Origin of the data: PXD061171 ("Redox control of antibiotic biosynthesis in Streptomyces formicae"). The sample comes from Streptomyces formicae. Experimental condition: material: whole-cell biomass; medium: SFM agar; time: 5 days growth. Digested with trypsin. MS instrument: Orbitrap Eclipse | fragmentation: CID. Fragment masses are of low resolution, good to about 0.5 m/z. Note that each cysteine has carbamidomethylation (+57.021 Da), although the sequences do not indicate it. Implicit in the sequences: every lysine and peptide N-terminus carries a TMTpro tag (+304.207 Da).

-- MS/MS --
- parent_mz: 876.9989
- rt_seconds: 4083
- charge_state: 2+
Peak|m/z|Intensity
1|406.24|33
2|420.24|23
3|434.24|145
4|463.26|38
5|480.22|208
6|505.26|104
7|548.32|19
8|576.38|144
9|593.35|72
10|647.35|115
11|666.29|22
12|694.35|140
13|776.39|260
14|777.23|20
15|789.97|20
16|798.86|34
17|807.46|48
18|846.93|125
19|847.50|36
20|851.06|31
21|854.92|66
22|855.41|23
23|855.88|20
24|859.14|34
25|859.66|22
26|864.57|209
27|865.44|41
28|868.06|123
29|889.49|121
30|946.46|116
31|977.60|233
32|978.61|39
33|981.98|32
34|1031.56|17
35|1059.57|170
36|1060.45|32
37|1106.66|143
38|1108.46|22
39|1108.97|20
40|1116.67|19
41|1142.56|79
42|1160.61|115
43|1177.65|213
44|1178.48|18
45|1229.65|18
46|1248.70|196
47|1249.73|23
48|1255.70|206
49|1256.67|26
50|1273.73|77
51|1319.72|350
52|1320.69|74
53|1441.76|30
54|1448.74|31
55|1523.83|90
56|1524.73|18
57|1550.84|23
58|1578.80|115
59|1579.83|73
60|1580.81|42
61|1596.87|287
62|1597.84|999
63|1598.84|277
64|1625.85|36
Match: EAAAELGITLPAHR (0.99)
Modified residues: only the fixed ones
Calculated monoisotopic mass: 1751.9855 Da
Precursor mass error: -1.3 ppm
Explained intensity: 65%
Organism: Streptomyces formicae
Order not shown by the fragments: P11-A12
Annotation: 406.24 a1, 434.24 b1, 463.26 y4-NH3, 480.22 y4, 505.26 b2, 548.32 a3, 576.38 b3, 593.35 y5, 647.35 b4, 694.35 y6, 776.39 b5, 777.23 b5 iso1, 807.46 y7, 847.50 y8-NH3, 864.57 y8, 865.44 y8 iso1, 868.06 precursor-H2O++, 889.49 b6, 946.46 b7, 977.60 y9, 978.61 y9 iso1, 1059.57 b8, 1060.45 b8 iso1, 1106.66 y10, 1142.56 b9-H2O, 1160.61 b9, 1177.65 y11, 1178.48 y11 iso1, 1248.70 y12, 1249.73 y12 iso1, 1255.70 b10-H2O, 1256.67 b10-H2O iso1, 1273.73 b10, 1319.72 y13, 1320.69 y13 iso1, 1441.76 b12, 1550.84 a13, 1578.80 b13, 1579.83 b13 iso1